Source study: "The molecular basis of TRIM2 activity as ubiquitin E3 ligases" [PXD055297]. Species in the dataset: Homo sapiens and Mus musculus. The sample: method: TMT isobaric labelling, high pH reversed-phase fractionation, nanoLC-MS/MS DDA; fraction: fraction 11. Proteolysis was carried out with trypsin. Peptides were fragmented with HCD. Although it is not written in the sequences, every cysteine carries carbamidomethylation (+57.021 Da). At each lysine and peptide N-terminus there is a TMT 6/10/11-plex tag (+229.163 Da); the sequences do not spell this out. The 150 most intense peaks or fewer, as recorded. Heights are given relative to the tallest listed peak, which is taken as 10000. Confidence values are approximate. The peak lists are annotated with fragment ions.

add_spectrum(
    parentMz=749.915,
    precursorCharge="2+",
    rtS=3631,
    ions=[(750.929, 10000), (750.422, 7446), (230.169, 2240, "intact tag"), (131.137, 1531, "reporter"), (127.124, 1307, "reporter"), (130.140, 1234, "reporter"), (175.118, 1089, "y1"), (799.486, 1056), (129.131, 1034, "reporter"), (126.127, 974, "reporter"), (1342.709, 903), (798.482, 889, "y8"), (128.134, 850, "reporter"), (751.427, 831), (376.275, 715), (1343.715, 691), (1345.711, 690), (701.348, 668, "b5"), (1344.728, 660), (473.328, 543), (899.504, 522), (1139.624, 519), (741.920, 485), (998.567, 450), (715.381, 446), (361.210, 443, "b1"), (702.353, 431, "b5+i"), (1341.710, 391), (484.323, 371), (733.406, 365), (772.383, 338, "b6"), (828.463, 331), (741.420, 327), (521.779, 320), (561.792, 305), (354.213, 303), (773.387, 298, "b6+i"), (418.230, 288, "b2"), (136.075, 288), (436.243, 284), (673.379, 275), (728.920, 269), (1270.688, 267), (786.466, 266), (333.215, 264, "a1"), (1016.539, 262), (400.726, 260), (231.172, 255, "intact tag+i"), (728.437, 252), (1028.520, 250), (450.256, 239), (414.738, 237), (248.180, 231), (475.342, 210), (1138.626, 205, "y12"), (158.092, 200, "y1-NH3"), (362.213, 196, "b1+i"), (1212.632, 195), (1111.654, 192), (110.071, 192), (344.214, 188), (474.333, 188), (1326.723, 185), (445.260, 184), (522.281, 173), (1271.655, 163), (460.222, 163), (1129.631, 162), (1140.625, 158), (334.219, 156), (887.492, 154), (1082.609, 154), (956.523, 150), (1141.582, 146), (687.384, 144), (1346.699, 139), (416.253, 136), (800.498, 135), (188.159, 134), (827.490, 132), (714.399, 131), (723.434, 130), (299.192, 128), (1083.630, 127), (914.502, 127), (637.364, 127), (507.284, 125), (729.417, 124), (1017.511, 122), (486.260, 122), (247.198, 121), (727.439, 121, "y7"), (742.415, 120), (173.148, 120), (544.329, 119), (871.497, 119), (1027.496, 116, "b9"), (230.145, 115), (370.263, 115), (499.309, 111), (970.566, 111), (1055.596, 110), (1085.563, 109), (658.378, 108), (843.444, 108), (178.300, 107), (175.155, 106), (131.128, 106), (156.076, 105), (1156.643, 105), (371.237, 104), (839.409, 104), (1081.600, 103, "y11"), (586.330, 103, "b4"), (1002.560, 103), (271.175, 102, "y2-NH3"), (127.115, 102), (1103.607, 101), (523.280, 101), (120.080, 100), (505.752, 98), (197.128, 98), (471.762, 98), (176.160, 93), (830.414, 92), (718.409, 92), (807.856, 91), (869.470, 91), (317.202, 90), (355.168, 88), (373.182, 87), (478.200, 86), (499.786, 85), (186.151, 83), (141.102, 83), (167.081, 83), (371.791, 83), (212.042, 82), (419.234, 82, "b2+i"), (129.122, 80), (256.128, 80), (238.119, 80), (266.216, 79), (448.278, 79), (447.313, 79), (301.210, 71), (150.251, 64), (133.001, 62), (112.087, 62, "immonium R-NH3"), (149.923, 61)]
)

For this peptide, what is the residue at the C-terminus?
R, arginine.

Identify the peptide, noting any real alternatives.
MGPADAPSALALR - very strong